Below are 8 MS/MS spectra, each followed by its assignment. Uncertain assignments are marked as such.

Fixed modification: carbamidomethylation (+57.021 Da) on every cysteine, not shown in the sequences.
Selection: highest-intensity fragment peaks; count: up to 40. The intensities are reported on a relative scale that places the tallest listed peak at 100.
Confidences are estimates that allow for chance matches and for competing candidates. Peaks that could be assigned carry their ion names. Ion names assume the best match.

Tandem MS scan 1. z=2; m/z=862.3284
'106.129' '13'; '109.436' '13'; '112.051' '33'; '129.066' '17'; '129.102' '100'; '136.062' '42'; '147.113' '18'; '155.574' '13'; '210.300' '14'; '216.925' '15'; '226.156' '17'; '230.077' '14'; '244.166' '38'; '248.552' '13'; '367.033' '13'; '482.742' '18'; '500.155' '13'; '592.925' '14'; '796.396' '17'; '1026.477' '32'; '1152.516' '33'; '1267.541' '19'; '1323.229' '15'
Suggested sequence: unknown

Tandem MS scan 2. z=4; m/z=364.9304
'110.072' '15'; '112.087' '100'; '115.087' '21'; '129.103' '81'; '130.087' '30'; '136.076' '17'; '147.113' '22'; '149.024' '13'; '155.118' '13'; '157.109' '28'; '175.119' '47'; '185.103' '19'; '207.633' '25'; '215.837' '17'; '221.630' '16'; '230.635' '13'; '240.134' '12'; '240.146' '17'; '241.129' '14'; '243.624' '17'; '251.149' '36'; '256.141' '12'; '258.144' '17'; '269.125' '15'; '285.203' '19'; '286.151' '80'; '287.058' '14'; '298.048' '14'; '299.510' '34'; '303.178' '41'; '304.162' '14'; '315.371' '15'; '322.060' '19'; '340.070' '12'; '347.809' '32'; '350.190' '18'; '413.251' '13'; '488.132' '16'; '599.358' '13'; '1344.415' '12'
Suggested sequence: unknown

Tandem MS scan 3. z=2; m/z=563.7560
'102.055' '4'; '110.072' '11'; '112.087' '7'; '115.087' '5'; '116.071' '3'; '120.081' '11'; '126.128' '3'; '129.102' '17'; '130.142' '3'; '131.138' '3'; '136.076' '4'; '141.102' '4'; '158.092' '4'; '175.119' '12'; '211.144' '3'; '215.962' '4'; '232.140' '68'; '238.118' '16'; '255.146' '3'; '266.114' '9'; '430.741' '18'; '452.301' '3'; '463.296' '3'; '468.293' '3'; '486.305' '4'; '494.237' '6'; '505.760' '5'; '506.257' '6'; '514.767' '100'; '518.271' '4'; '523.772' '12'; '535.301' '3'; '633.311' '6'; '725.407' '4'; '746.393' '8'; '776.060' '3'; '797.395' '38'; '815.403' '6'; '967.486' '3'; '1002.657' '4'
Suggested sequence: no peptide assigned

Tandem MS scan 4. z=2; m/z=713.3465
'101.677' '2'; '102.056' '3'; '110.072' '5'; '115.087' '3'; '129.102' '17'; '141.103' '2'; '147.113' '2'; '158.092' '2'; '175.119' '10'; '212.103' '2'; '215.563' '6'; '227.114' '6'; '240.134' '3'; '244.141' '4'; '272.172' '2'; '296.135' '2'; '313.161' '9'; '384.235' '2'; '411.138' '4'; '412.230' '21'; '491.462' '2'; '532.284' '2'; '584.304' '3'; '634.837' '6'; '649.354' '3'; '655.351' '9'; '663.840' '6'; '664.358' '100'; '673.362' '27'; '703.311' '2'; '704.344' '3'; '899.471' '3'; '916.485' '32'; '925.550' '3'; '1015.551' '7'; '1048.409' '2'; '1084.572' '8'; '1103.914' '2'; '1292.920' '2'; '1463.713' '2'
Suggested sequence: no peptide assigned

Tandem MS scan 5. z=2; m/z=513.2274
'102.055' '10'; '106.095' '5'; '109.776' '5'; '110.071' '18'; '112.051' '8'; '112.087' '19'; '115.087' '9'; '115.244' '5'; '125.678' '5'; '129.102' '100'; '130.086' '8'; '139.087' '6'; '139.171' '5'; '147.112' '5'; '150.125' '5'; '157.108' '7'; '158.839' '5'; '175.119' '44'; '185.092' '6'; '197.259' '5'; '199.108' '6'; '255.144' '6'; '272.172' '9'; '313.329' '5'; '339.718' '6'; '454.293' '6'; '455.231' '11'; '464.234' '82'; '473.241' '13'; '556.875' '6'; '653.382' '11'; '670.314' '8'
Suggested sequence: unidentified

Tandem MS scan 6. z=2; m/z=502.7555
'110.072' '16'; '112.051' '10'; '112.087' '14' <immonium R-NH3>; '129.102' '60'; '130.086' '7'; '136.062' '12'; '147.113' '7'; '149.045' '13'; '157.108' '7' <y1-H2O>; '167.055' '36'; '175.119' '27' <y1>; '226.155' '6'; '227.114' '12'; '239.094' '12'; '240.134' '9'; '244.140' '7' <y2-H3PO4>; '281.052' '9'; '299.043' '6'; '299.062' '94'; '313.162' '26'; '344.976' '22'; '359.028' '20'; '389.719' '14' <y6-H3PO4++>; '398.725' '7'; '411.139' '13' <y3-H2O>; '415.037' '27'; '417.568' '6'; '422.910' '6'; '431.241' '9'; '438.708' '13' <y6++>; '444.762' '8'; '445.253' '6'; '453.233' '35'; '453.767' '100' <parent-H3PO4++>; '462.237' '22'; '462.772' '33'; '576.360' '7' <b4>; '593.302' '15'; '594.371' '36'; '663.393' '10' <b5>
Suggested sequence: KKRYSS[Phospho]R
P(correct): 85%
Also possible: KKRYS[Phospho]SR (10%)
Positional isomers that this scan does not fully resolve.
Molecular formula: C39H70N15O14P
Monoisotopic mass: 1003.4964 Da
Protein match: Bcl-2-associated transcription factor 1 (BCLAF1, Q9NYF8)
Organism: Homo sapiens

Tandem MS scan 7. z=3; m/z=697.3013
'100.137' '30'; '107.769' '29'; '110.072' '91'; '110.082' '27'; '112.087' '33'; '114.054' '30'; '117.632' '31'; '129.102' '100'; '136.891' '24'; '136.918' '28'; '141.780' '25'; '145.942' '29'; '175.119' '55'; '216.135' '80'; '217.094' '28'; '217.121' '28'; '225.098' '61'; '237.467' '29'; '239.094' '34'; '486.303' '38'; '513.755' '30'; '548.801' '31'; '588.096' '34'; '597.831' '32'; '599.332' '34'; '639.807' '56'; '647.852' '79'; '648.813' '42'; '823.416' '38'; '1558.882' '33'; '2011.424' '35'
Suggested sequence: unassigned

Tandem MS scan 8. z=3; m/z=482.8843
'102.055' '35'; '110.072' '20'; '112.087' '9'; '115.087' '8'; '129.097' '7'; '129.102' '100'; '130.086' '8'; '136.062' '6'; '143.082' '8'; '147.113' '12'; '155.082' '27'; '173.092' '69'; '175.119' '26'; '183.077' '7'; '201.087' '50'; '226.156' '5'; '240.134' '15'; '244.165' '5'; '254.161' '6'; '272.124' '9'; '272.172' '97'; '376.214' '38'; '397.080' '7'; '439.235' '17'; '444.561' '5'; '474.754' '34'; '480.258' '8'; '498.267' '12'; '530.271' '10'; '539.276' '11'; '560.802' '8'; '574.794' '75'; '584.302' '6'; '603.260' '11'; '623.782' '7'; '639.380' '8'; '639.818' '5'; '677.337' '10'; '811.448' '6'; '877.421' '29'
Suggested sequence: unassigned

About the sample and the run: The sample was obtained from Homo sapiens. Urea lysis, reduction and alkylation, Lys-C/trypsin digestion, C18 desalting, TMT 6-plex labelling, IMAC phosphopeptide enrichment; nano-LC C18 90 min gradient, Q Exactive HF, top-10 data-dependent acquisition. The peptides were measured on Q Exactive HF.